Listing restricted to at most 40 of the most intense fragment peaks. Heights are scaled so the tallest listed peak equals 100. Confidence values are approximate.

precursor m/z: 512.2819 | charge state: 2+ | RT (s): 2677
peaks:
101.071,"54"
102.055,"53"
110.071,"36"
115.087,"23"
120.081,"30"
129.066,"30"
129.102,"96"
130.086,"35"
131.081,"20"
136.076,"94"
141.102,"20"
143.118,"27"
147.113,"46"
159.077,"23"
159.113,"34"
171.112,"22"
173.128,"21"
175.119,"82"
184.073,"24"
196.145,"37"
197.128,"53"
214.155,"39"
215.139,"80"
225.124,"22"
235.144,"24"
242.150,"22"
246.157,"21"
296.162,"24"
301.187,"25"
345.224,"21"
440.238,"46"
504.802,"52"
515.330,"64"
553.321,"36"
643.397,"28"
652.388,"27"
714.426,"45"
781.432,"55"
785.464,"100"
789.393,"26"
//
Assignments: y1 = 175.119; y2 = 246.157; y3 = 440.238; y4 = 553.321; y5 = 652.388; y6 = 781.432; b2-H2O = 225.124; a1 = 102.055; a2 = 215.139; imm H = 110.071
Top candidate: EIEVIH[+57.0215]AR (45%); else ELEVIH[+57.0215]AR (45%)
Mass alone cannot separate the I and L versions.

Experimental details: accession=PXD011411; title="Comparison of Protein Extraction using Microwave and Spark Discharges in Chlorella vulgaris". This one is from Chlorella vulgaris. Experimental condition: material: whole cells; treatment: spark discharge; extract: pellet; time: directly processed. The digest was prepared with trypsin. Instrument = Q Exactive; fragmentation = HCD.